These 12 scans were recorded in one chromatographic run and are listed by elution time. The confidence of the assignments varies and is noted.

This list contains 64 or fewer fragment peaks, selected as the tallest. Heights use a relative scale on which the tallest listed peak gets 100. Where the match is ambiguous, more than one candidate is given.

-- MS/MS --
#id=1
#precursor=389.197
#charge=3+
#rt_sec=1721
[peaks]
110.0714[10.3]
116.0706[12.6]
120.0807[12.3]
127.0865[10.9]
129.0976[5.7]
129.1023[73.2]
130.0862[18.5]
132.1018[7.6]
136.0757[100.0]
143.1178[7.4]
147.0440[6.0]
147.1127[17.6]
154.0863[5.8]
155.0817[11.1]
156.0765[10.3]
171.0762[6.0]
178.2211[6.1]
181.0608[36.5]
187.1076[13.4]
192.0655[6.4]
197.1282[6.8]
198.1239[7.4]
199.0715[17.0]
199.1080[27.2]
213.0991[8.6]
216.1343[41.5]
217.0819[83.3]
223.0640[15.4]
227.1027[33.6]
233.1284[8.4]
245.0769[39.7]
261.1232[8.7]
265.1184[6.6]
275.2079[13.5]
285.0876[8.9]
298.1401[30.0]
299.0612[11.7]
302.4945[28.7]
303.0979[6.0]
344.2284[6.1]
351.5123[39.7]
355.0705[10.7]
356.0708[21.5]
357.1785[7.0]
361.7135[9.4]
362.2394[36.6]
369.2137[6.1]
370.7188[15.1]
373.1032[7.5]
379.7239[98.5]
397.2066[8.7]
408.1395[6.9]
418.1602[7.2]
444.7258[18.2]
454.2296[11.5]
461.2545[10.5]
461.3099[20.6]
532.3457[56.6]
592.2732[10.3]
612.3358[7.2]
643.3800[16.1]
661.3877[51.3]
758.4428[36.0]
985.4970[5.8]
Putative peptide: DEYPEAVSKK, probability 99%
Formula: C51H80N12O19
Protein: Hydroxysteroid dehydrogenase-like protein 2 (HSDL2, Q6YN16)
Marked peaks:
- y1-H2O, 129.1023
- y1-NH3, 130.0862
- imm. Y, 136.0757
- y1, 147.1127
- internal-VS, 187.1076
- internal-SK-H2O, 198.1239
- internal-PE-CO, 199.1080
- internal-SK, 216.1343
- a2, 217.0819
- internal-PE, 227.1027
- internal-YP-CO, 233.1284
- b2, 245.0769
- internal-YP, 261.1232
- y2, 275.2079
- internal-PEA, 298.1401
- y3-H2O, 344.2284
- y3, 362.2394
- y7-H2O^2+, 370.7188
- y7^2+, 379.7239
- internal-PEAV, 397.2066
- b3, 408.1395
- y8^2+, 461.2545
- y4, 461.3099
- y5, 532.3457
- internal-PEAVSK, 612.3358
- y6-H2O, 643.3800
- y6, 661.3877
- y7, 758.4428

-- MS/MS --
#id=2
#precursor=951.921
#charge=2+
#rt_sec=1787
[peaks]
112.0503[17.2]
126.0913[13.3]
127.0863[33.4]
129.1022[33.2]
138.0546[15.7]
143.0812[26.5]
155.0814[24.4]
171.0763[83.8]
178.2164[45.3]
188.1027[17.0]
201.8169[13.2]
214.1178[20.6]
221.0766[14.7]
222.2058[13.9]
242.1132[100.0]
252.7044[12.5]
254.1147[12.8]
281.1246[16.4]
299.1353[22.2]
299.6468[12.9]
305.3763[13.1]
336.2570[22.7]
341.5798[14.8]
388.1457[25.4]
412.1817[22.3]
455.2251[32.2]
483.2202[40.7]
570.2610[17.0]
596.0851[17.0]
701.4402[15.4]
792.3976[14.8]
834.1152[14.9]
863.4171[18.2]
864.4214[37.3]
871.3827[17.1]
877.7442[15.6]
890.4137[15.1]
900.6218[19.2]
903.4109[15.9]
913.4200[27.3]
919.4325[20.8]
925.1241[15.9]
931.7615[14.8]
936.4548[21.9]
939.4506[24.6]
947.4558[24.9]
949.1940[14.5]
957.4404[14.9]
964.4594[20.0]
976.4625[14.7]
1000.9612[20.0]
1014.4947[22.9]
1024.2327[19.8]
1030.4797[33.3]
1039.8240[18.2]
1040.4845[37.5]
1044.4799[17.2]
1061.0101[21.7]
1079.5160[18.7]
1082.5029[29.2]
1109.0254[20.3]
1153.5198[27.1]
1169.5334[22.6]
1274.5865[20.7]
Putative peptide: unknown

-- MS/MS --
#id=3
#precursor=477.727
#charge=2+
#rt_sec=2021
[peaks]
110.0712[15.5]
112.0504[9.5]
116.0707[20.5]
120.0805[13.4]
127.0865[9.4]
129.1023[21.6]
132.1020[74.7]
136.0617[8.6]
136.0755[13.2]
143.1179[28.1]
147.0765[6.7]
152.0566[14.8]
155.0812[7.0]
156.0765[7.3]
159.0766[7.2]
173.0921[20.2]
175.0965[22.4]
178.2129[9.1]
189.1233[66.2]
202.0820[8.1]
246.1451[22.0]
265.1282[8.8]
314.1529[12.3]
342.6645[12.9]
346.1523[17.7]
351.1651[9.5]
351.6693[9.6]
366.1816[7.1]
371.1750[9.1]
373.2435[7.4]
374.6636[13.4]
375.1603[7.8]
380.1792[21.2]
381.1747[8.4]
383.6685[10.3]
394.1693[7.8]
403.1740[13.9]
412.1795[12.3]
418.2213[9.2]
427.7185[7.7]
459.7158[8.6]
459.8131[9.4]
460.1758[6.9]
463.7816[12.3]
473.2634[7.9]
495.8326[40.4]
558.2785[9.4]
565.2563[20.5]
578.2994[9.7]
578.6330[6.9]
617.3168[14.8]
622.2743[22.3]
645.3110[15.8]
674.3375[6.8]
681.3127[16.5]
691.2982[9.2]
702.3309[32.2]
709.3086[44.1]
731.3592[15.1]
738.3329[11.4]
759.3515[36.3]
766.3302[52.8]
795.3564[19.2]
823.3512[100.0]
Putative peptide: FRGGM(ox)GSGGL, probability 95%
Formula: C39H63N13O13S
Protein: Keratin, type I cytoskeletal 18 (KRT18, P05783)
Marked peaks:
- imm. F, 120.0805
- y1, 132.1020
- y2, 189.1233
- internal-GSG, 202.0820
- y3, 246.1451
- b7-H2O^2+, 346.1523
- b8-H2O^2+, 374.6636
- b8^2+, 383.6685
- b9-H2O^2+, 403.1740
- b9^2+, 412.1795
- b4, 418.2213
- b6-CH4SO, 558.2785
- b5, 565.2563
- b6, 622.2743
- b7-CH4SO, 645.3110
- a7, 681.3127
- b7-H2O, 691.2982
- b8-CH4SO, 702.3309
- b7, 709.3086
- a8, 738.3329
- b9-CH4SO, 759.3515
- b8, 766.3302
- a9, 795.3564
- b9, 823.3512

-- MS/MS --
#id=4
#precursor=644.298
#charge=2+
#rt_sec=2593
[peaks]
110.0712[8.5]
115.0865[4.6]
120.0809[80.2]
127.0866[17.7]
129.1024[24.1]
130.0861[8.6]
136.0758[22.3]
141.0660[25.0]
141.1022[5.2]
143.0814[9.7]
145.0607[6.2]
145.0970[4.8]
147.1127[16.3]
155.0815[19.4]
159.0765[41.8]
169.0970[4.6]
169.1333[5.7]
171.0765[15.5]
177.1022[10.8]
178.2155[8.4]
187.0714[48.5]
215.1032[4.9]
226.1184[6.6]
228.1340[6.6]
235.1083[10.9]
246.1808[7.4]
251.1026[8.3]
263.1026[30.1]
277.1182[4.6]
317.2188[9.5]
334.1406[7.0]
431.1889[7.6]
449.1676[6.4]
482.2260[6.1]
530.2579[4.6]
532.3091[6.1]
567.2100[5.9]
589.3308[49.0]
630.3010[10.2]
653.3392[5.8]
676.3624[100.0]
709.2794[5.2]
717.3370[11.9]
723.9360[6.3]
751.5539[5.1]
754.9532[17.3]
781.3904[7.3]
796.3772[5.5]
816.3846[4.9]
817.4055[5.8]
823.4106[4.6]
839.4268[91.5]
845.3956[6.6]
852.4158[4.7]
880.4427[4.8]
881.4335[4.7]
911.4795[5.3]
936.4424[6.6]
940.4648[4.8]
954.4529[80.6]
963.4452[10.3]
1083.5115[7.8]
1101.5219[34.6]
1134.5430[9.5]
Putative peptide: GEFDYSGSQAVK, probability 99%
Formula: C56H82N14O21
Protein: Carbamoyl-phosphate synthase [ammonia], mitochondrial (CPS1, P31327)
Marked peaks:
- imm. F, 120.0809
- y1-H2O, 129.1024
- y1-NH3, 130.0861
- imm. Y, 136.0758
- internal-SG, 145.0607
- y1, 147.1127
- a2, 159.0765
- b2, 187.0714
- internal-FD-CO, 235.1083
- y2, 246.1808
- internal-YS, 251.1026
- internal-FD, 263.1026
- internal-EF, 277.1182
- y3, 317.2188
- b3, 334.1406
- b4, 449.1676
- y5, 532.3091
- y6, 589.3308
- y7, 676.3624
- y8, 839.4268
- y9-H2O, 936.4424
- y9, 954.4529
- y10-H2O, 1083.5115
- y10, 1101.5219

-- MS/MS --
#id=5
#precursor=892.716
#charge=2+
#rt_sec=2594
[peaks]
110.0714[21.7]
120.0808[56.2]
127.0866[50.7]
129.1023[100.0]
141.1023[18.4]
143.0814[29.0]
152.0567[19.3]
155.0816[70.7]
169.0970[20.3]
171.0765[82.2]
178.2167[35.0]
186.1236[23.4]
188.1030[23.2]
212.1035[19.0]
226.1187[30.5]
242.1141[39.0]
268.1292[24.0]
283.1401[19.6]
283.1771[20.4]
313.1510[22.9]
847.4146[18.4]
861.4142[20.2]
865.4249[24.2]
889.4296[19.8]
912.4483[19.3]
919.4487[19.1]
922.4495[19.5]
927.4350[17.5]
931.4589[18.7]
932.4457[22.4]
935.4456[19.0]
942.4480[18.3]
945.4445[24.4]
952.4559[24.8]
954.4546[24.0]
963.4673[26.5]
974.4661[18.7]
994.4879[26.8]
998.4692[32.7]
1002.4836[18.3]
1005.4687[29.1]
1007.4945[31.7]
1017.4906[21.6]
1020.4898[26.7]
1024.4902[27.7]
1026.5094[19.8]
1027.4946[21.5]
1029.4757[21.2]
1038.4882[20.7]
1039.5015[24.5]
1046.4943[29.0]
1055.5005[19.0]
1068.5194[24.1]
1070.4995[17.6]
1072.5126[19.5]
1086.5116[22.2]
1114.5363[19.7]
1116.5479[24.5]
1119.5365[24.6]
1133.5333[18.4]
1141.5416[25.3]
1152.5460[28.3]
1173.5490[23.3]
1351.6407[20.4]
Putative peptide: no confident match

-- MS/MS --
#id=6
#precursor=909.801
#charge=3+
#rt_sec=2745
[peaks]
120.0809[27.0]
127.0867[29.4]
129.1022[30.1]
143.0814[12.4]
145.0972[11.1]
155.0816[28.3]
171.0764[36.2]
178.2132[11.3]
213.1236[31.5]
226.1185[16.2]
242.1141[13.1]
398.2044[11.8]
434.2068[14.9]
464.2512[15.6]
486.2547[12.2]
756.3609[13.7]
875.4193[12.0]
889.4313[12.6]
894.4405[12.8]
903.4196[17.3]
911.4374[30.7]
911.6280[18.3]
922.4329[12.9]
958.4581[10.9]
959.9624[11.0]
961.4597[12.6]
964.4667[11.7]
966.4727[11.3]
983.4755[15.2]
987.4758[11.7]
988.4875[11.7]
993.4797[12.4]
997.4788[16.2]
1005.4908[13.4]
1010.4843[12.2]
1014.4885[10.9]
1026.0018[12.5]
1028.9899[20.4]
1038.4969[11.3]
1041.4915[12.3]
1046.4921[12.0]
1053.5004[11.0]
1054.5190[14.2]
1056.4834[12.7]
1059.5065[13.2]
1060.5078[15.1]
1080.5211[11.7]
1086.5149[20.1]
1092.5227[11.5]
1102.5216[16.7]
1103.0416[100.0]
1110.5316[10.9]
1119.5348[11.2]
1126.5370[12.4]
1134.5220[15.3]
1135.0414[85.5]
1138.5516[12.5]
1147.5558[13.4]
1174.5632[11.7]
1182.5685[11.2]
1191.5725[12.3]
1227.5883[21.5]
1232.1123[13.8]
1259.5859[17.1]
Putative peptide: unidentified

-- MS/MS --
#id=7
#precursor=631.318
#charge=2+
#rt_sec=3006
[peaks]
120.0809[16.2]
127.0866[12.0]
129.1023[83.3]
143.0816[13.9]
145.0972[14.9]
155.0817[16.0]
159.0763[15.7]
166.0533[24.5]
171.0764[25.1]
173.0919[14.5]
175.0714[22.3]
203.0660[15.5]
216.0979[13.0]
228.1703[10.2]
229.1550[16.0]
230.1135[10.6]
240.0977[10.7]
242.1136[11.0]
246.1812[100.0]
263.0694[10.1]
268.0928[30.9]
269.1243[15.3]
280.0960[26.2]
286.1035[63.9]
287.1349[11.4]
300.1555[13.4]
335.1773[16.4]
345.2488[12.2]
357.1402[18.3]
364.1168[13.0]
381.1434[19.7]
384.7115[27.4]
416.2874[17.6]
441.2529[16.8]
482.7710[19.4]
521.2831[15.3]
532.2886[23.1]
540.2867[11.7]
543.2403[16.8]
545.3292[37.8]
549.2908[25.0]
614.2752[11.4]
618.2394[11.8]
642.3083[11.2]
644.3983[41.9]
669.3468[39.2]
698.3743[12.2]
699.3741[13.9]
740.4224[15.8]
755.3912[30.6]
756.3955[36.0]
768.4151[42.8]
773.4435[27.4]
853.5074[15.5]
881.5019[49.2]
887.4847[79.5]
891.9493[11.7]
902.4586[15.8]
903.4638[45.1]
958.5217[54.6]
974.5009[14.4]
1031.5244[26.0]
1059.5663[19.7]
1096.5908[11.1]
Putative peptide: DSTANEVEAVKV, probability 99%
Formula: C52H88N14O22
Protein: Protein disulfide-isomerase (P4HB, P07237)
Marked peaks:
- a2, 175.0714
- b2, 203.0660
- y2-H2O, 228.1703
- y2-NH3, 229.1550
- y2, 246.1812
- internal-TAN-H2O, 269.1243
- b3-H2O, 286.1035
- internal-TAN, 287.1349
- internal-VEA, 300.1555
- y3, 345.2488
- b4-H2O, 357.1402
- y4, 416.2874
- y10-H2O^2+, 521.2831
- y5, 545.3292
- b6, 618.2394
- y6, 644.3983
- y7, 773.4435
- y8, 887.4847
- y9, 958.5217
- y10, 1059.5663

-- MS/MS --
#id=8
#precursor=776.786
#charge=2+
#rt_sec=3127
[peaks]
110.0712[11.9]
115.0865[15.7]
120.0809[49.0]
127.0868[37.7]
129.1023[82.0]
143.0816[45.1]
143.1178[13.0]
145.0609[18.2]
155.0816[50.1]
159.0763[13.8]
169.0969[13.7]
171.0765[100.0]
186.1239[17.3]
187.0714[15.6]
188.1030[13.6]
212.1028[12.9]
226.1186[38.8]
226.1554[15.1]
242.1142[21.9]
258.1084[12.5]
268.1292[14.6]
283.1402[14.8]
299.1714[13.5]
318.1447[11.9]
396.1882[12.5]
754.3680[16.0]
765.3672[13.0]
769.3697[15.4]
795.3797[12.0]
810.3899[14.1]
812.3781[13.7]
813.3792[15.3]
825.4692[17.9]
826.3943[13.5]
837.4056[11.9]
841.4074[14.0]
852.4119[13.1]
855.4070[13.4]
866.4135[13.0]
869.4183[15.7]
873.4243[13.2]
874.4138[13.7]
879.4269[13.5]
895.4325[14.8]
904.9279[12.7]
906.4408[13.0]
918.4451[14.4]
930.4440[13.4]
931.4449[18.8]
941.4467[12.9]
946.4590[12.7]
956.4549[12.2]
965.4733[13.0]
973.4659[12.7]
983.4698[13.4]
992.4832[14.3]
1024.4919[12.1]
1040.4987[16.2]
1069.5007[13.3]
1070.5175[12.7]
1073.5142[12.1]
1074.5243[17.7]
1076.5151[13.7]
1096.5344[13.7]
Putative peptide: no confident match

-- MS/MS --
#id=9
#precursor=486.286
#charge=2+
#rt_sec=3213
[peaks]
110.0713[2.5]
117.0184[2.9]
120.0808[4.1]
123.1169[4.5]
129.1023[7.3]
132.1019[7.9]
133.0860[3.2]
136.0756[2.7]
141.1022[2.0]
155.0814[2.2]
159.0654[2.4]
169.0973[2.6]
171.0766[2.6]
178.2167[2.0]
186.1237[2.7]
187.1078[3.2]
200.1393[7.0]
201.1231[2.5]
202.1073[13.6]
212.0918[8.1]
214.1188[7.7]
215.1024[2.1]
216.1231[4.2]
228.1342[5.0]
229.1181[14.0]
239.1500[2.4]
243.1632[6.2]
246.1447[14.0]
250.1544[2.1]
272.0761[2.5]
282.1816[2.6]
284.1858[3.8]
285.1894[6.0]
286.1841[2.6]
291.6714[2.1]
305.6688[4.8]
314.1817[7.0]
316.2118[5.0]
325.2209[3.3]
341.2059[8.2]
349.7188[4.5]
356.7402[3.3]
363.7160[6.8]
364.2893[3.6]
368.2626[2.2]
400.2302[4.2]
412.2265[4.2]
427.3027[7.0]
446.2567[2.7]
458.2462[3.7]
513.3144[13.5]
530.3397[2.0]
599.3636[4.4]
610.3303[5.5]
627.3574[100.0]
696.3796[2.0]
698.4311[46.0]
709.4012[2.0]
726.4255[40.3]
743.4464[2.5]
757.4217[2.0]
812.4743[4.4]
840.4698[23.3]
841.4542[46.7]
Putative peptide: VRGSLNVNL, probability 90%
Formula: C41H74N14O13
Protein: Dual specificity protein phosphatase 5 (DUSP5, Q16690)
Marked peaks:
- y1, 132.1019
- internal-NV-CO, 186.1237
- internal-SL, 201.1231
- internal-NV, 214.1188
- y2-H2O, 228.1342
- y2-NH3, 229.1181
- b2-NH3, 239.1500
- y2, 246.1447
- b6-NH3^2+, 305.6688
- b6^2+, 314.1817
- b7^2+, 363.7160
- b4, 400.2302
- b8-NH3^2+, 412.2265
- b5, 513.3144
- a6, 599.3636
- b6-NH3, 610.3303
- b6, 627.3574
- a7, 698.4311
- b7-NH3, 709.4012
- b7, 726.4255
- a8, 812.4743
- b8, 840.4698

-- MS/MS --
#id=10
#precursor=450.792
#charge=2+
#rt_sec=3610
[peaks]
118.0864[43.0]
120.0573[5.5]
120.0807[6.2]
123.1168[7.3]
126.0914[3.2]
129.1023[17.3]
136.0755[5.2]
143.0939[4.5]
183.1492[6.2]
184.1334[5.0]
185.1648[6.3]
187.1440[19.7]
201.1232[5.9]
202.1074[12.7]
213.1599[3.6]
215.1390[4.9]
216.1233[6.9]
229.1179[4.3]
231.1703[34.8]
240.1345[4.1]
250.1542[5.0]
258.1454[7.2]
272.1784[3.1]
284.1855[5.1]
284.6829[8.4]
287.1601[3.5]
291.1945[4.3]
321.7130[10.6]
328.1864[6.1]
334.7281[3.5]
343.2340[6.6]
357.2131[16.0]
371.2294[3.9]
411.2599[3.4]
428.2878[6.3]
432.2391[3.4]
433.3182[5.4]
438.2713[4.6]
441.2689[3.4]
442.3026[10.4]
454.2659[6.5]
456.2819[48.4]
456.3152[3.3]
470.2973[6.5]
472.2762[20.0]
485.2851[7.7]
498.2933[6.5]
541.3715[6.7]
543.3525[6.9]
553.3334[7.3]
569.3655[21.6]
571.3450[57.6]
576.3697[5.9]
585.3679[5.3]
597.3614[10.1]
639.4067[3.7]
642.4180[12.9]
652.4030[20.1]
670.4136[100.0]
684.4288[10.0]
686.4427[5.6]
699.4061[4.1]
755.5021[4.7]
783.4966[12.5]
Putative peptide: TLKEVVIV, probability 90%
Formula: C42H77N9O12
Marked peaks:
- y1, 118.0864
- a2, 187.1440
- internal-EV-CO, 201.1232
- y2-H2O, 213.1599
- b2, 215.1390
- internal-EV, 229.1179
- y2, 231.1703
- internal-KE-H2O, 240.1345
- internal-KE, 258.1454
- internal-EVV, 328.1864
- b3, 343.2340
- internal-KEV, 357.2131
- internal-LKE, 371.2294
- internal-EVVI, 441.2689
- b4-H2O, 454.2659
- internal-KEVV, 456.2819
- internal-LKEV, 470.2973
- b4, 472.2762
- a5, 543.3525
- b5-H2O, 553.3334
- b5, 571.3450
- a6, 642.4180
- b6-H2O, 652.4030
- b6, 670.4136
- y6, 686.4427
- a7, 755.5021
- b7, 783.4966

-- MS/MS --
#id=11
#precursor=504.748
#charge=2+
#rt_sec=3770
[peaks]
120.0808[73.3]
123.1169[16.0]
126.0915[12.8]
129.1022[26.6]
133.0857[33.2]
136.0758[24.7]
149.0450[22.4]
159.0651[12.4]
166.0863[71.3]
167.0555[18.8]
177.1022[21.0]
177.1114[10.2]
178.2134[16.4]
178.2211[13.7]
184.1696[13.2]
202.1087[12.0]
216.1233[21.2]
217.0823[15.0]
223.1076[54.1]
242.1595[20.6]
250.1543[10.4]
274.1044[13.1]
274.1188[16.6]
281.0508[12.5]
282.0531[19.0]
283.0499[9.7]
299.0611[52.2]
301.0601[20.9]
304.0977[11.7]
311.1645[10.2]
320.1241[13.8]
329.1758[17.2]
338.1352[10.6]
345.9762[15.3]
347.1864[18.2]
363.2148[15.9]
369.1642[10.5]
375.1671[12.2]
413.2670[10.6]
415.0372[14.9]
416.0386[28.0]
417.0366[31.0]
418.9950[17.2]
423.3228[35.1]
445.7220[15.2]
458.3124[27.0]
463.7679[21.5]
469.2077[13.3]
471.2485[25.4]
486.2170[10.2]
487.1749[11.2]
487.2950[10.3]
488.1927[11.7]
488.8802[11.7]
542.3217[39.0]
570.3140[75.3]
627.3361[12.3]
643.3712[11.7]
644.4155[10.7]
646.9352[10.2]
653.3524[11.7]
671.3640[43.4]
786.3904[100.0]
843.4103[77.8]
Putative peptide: ARGWVTDGF, probability 95%
Formula: C46H65N13O13
Protein: Apolipoprotein C-III (APOC3, P02656)
Marked peaks:
- imm. F, 120.0808
- y1, 166.0863
- y2, 223.1076
- internal-TDG, 274.1044
- y3-H2O, 320.1241
- y3, 338.1352
- b4, 471.2485
- a5, 542.3217
- b5, 570.3140
- a6, 643.3712
- b6-H2O, 653.3524
- b6, 671.3640
- b7, 786.3904
- b8, 843.4103

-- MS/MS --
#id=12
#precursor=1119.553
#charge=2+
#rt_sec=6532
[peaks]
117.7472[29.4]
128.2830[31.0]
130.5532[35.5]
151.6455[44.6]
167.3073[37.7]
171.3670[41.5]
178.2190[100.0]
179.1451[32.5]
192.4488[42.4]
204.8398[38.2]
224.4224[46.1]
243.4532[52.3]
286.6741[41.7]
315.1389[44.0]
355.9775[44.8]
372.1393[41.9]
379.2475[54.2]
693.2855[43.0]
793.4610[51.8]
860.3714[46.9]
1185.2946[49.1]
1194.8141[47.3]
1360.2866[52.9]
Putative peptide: no peptide assigned

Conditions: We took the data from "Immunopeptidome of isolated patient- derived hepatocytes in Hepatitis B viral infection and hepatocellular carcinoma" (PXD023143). Sample: Homo sapiens. Conditions of this sample: extract: HLA-I bound peptides (immunoprecipitation). No protease digestion was performed before the peptides were measured. Setup: Orbitrap Fusion Lumos, HCD.